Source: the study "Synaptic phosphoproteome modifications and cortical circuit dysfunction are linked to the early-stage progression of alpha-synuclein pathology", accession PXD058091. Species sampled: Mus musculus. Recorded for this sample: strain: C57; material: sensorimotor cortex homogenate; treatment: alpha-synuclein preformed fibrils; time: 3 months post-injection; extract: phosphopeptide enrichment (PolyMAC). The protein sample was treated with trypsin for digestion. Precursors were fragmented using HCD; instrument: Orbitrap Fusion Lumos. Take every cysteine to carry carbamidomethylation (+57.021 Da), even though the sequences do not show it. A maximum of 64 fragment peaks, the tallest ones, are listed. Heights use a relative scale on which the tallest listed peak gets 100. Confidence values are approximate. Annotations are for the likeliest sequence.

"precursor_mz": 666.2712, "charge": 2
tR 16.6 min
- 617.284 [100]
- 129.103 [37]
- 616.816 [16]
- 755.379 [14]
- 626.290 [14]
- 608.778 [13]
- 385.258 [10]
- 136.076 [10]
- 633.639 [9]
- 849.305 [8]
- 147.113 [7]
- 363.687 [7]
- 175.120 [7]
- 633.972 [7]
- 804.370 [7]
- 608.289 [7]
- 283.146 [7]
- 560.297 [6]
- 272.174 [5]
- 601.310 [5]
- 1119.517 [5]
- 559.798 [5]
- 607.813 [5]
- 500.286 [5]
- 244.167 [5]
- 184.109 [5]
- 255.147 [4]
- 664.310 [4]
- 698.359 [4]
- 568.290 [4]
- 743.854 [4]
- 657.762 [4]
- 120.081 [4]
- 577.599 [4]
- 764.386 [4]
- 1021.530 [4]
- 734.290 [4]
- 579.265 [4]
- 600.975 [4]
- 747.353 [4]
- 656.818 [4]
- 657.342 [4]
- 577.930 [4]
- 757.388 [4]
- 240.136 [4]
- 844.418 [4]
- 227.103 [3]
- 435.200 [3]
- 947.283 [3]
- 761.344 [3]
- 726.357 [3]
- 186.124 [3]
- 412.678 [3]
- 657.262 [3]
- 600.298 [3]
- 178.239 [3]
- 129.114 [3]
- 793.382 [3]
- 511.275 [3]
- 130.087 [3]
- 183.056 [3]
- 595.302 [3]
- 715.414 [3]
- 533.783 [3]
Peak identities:
175.12	y1 +R
272.17	y2 +P
385.26	y3 +L
500.29	y4 +D
435.20	b3 +RYD
947.28	b7
255.15	y2-NH3
849.31	b7-H3PO4
129.11	a1
617.28	precursor-H3PO4 2+
657.26	precursor-H2O 2+
657.76	precursor-NH3 2+
136.08	imm Y
Plausible peptides:
#1 RYDS[Phospho]DDDLPR (99%)
Modified residues: phosphorylation on S4
Formula: C51H79N16O24P
Calculated monoisotopic mass: 1330.5191 Da
Matched intensity: 36%
Backbone bonds with an ion: 5 of 9
Protein match: G protein-coupled receptor 137C (Gpr137c, E9Q343)
Position in protein: 348-357
Observed mass: 1330.528 Da